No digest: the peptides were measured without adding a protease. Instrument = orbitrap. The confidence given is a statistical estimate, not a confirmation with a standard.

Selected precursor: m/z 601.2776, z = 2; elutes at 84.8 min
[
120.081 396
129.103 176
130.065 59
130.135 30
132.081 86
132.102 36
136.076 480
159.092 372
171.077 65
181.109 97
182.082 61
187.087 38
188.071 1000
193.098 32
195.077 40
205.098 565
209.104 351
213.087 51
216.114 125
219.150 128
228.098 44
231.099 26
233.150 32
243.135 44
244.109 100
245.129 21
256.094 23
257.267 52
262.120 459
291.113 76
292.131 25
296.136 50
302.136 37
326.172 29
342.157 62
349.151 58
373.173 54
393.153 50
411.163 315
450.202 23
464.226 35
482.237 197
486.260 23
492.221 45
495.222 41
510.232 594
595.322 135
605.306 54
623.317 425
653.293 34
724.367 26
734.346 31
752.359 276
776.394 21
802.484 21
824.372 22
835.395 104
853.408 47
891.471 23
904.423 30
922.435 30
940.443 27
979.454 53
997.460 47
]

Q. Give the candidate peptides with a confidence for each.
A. HASDVLETSGW (99%)

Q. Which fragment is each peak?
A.
W immonium 159.092
a2 181.109
y1-H2O 187.087
y1 205.098
b2 209.104
internal-ET-H2O 213.087
internal-ET 231.099
internal-LE 243.135
y2-H2O 244.109
y2 262.120
b3 296.136
internal-SDV 302.136
y3 349.151
internal-ASDV 373.173
b4-H2O 393.153
b4 411.163
y4 450.202
a5 482.237
b5-H2O 492.221
b5 510.232
a6 595.322
b6-H2O 605.306
b6 623.317
a7 724.367
b7-H2O 734.346
b7 752.359
b8-H2O 835.395
b8 853.408
b9-H2O 922.435
b9 940.443
b10-H2O 979.454
b10 997.460

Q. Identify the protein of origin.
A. Speckle-type POZ protein (SPOP, O43791), residues 328 to 338.

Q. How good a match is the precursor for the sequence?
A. Theoretical m/z 601.2778; mass error -0.4 ppm.

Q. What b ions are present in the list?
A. b2, b3, b4, b5, b6, b7, b8, b9 and b10.

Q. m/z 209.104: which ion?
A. m/z 209.104 = b2; the first 2 residues (HA), charge 1+.